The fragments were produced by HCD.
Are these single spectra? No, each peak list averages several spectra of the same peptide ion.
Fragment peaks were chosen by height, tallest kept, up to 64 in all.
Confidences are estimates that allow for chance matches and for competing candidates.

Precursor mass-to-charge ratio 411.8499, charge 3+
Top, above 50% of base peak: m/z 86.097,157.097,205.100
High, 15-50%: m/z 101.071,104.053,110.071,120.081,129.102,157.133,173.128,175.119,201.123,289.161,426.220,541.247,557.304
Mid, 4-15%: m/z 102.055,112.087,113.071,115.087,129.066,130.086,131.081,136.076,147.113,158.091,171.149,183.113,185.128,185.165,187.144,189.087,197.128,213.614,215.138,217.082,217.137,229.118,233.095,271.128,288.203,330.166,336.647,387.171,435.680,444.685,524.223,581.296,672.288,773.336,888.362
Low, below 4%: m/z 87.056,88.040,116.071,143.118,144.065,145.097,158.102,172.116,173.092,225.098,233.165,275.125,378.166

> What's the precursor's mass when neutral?
1232.528 Da, found by subtracting 1.00728 from the m/z and multiplying the difference by 3.

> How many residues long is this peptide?
11 amino acid residues.

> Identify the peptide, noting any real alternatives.
TMLDTMN(deam)HGGR - almost certain, 99%

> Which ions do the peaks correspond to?
86.097 imm. L/I
205.100 a2+
426.220 y4+
175.119 y1+
110.071 imm. H
541.247 y5+
104.053 imm. M
289.161 y3+
201.123 internal LD-CO
229.118 internal LD
233.095 b2+
672.288 y6+
387.171 y7++
158.091 y1-NH3+
773.336 y7+
330.166 internal LDT
217.082 internal DT
189.087 internal DT-CO
444.685 y8++
888.362 y8+
213.614 y4++
524.223 y5-NH3+
336.647 y6++
271.128 y5++
112.087 imm. R-NH3
435.680 y8-H2O++
378.166 y7-H2O++
88.040 imm. D

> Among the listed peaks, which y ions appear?
y1, y3, y4, y5, y6, y7 and y8.

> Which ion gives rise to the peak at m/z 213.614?
That's y4++ at m/z 213.614, in other words the last 4 residues (HGGR), charge 2+.

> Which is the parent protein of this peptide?
L-threonine 3-dehydrogenase (tdh, P07913), residues 248 to 258.